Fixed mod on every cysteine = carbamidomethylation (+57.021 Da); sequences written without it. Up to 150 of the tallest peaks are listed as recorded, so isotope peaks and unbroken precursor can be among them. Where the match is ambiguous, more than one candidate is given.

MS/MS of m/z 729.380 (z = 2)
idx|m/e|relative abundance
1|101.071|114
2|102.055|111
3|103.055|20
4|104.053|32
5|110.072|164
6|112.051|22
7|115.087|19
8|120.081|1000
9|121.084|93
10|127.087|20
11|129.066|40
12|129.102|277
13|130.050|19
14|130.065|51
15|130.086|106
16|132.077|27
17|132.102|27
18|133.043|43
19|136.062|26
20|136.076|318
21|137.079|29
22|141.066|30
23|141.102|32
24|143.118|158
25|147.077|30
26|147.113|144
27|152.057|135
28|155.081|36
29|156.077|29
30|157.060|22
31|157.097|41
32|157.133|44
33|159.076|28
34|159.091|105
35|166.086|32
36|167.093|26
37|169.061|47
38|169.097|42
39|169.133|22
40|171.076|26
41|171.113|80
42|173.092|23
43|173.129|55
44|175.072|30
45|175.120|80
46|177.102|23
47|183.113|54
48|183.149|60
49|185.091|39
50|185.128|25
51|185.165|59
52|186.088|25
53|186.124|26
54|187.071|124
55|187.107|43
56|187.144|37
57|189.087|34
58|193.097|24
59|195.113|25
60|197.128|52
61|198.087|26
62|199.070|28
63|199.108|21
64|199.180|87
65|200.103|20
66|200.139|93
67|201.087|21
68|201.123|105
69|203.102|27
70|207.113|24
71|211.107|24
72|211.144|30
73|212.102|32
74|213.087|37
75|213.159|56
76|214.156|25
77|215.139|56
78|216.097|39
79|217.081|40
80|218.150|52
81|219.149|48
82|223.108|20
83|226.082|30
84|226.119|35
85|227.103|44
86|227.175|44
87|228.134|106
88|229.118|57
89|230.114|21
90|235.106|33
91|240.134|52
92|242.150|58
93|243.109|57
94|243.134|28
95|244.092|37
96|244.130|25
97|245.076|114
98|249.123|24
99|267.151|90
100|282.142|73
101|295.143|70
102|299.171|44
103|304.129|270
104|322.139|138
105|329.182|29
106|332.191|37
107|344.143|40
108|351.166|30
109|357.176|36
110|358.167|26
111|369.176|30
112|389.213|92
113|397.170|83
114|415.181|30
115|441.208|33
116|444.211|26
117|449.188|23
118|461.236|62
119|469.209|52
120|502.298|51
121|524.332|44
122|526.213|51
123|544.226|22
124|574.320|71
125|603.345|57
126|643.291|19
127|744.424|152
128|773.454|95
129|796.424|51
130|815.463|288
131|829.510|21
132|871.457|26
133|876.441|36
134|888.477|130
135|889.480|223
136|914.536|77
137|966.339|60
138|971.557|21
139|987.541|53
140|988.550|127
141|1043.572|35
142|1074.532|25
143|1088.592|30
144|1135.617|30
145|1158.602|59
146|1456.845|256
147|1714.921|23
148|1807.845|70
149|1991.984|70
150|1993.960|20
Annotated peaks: 815.463 y8, 129.102 y1-H2O, 744.424 y7, 147.113 y1, 187.071 b2, 102.055 a1, 130.086 y1-NH3, 201.123 y2-NH3, 200.139 y2-H2O, 397.170 b4-H2O, 914.536 y9, 282.142 b3-H2O, 574.320 y5, 461.236 y4, 1158.602 y11, 218.150 y2, 526.213 b5-H2O, 169.061 b2-H2O, 1043.572 y10, 415.181 b4, 329.182 y3-H2O, 159.076 a2, 444.211 y4-NH3, 544.226 b5, 643.291 b6
Candidates, best first:
- EGLDEVAGIINEAK	near certain, 99%
Molecular formula: C62H104N16O24
Explained intensity: 22%
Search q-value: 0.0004
Protein match: Cytoskeleton-associated protein 5 (Ckap5, A2AGT5)
Location: 879-892
Residues the ladder does not order: E1-G2, G8-I9, N11-E12

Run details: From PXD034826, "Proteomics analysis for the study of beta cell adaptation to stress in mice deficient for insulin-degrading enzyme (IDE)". Biological source: Mus musculus. Experimental condition: strain: NOD; material: pancreatic islets. Protease: trypsin. Measurements were performed with timsTOF as the instrument. Fragments with a clear isotope pattern were recalculated as singly charged ions.